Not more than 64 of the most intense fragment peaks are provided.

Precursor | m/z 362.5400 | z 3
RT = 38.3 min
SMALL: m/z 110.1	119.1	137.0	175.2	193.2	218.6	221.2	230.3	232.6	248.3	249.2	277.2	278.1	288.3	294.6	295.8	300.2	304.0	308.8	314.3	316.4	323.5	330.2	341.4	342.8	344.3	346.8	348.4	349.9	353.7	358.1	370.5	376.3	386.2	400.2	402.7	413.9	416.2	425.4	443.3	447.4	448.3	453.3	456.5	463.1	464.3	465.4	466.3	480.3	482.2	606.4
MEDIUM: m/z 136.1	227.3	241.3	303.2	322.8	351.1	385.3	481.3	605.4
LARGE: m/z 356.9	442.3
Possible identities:
- (tmt)-NHYGPLR: near certain, 98%
Modifications: a TMT 6/10/11-plex tag on the N-terminus
Elemental formula: C46[13C]4H77N14[15N]O12
Calculated monoisotopic mass: 1084.5981 Da
Precursor mass error: +0.1 ppm
Share of listed intensity explained: 79%
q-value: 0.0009
From protein: RRM domain-containing protein (PAPYR_5114, A0ABQ8UIK3)
Residues: 422-428
Measured neutral mass: 1084.598 Da
Peptide ends: one end was not made by the enzyme
Fragment assignments: 110.1 [imm H], 136.1 [imm Y], 175.2 [y1], 193.2 [y3++], 241.3 [b2++], 303.2 [y5++], 322.8 [b3++], 344.3 [b1], 351.1 [b4++], 356.9 [precursor-H2O+++], 385.3 [y3], 386.2 [y3 13C], 442.3 [y4], 443.3 [y4 13C], 447.4 [b6-H2O++], 453.3 [a2], 456.5 [b6++], 464.3 [b2-NH3], 465.4 [b2-NH3 13C], 481.3 [b2], 482.2 [b2 13C], 605.4 [y5], 606.4 [y5 13C]

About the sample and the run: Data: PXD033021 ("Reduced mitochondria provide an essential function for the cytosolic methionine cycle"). The material is from Paratrimastix pyriformis. Conditions of this sample: material: cells; tmt channels: differential centrifugation subcellular fractions (LOPIT). Digestion was done with trypsin. Instrument: Orbitrap Fusion, CID. Low-resolution MS/MS; allow 0.5 m/z on fragment masses.